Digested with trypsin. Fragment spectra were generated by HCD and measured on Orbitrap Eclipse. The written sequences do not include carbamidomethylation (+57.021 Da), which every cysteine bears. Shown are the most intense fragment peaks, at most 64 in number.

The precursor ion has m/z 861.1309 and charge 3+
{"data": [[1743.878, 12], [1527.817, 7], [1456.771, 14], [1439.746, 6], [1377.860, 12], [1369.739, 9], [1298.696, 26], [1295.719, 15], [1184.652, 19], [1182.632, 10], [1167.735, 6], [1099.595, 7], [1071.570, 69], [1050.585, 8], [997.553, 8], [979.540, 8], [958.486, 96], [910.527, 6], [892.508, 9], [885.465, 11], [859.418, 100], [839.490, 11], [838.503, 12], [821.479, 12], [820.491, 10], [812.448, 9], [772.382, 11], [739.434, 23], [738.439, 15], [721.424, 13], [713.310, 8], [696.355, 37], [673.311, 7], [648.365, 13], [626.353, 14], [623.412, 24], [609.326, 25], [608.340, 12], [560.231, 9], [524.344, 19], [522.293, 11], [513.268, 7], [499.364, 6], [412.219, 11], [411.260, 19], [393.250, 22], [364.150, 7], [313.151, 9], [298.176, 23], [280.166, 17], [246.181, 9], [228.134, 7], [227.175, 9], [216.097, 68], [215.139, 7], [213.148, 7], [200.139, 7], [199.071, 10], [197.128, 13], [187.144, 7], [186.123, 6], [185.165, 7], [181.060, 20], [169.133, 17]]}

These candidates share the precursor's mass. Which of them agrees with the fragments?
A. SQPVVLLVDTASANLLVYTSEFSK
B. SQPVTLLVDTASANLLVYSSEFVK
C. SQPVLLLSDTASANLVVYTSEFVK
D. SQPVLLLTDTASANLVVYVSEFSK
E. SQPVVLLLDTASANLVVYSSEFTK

The answer is B.

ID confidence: near certain
What each peak is:
- 859.418: y7
- 958.486: y8
- 1071.570: y9
- 216.097: b2
- 696.355: y6
- 1298.696: y11
- 609.326: y5
- 623.412: internal PVTLLV
- 298.176: internal PVT
- 739.434: b7
- 393.250: y3
- 411.260: internal PVTL
- 1184.652: y10
- 524.344: internal PVTLL
- 280.166: internal PVT-H2O
- 626.353: b6
- 1456.771: y13
- 721.424: b7-H2O
- 197.128: y3(2+)
- 821.479: b8-NH3
- 1743.878: y16
- 608.340: b6-H2O
- 838.503: b8
- 522.293: y4
- 412.219: b4
- 199.071: b2-NH3
- 820.491: b8-H2O
- 1369.739: y12
- 227.175: internal LL
- 313.151: b3
- 246.181: y2
- 228.134: internal NL
- 513.268: b5
- 1527.817: y14
- 200.139: internal NL-CO
- 187.144: internal TL-CO
- 215.139: internal TL
- 364.150: internal SEF
- 1439.746: y13-NH3